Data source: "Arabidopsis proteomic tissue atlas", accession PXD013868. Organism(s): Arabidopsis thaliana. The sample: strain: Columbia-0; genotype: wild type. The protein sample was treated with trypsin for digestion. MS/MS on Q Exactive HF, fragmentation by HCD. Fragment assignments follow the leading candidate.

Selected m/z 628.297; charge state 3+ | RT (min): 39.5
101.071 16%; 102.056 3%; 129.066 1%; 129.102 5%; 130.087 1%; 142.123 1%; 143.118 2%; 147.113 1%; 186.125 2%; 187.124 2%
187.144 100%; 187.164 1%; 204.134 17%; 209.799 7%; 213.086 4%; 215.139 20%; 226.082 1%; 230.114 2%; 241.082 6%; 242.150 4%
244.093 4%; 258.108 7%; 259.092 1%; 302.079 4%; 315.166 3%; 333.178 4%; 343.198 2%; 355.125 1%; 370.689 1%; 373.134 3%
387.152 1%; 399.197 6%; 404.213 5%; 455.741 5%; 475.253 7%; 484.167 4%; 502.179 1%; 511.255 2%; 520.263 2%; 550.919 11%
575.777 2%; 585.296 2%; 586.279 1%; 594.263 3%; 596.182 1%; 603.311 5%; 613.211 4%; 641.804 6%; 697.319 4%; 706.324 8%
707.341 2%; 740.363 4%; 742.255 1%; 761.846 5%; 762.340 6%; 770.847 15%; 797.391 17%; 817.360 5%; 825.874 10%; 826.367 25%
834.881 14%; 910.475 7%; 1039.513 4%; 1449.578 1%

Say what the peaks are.
- imm(Q), 101.071
- imm(E), 102.056
- y1-H2O, 129.102
- y1-NH3, 130.087
- y1, 147.113
- y2-H2O, 186.125
- a2, 187.144
- y2, 204.134
- b2, 215.139
- int. EN-H2O, 226.082
- int. QE-CO, 230.114
- int. EE-H2O, 241.082
- int. LQ, 242.150
- int. EN, 244.093
- int. QE, 258.108
- int. EE, 259.092
- y3-H2O, 315.166
- y3, 333.178
- b3, 343.198
- int. EEN-H2O, 355.125
- y7++, 370.689
- int. EEN, 373.134
- int. QEE, 387.152
- y8++, 399.197
- y4, 404.213
- y9++, 455.741
- y5, 475.253
- int. EENE, 502.179
- y10-H2O++, 511.255
- y10++, 520.263
- y11-H2O++, 575.777
- y6-H2O, 585.296
- y6-NH3, 586.279
- y6, 603.311
- y12++, 641.804
- b6-H2O, 697.319
- y13++, 706.324
- y7, 740.363
- y14-H2O++, 761.846
- y14-NH3++, 762.340
- y14++, 770.847
- y8, 797.391
- y15-H2O++, 825.874
- y15++, 834.881
- y9, 910.475
- y10, 1039.513

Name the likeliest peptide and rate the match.
TLQEENEEIGHQAAEGK (confident, 99%)

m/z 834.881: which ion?
At m/z 834.881: y15++, corresponding to the last 15 residues (QEENEEIGHQAAEGK), charge 2+.